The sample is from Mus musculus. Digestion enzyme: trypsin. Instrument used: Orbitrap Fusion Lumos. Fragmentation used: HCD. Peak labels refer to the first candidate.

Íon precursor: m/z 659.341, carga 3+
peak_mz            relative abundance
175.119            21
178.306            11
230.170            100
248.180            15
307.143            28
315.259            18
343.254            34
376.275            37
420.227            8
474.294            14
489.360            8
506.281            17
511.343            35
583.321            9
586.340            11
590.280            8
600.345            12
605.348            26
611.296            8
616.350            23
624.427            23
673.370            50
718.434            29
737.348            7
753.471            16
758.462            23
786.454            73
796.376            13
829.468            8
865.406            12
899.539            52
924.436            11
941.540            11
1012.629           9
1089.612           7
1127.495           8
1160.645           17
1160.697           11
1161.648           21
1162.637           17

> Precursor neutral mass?
It is 1975.001 Da, since (m/z − 1.00728) × 3 gives that value.

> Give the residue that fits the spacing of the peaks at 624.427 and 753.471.
For a gap of 129.044, the match is glutamate (E), with residue mass 129.043.

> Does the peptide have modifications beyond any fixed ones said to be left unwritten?
Yes. Modification list: a TMT 6/10/11-plex tag on the N-terminus and carbamidomethylation on C14.

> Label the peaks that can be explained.
175.119: y1, 611.296: y4, 796.376: y6, 924.436: y7, 343.254: b1, 511.343: b3, 624.427: b4, 753.471: b5, 1162.637: b9-H2O, 315.259: a1, 230.170: whole tag

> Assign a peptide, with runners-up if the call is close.
[TMT6plex]-LPAIEPSDQGQYLC[Carbamidomethyl]R, high, 99%

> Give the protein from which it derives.
Basement membrane-specific heparan sulfate proteoglycan core protein (Hspg2, Q05793), residues 1919 to 1933.

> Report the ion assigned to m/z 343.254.
Peak at m/z 343.254, assigned b1: the first residue (L), charge 1+.

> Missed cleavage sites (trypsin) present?
The peptide contains none.

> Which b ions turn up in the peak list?
b1, b3, b4 and b5.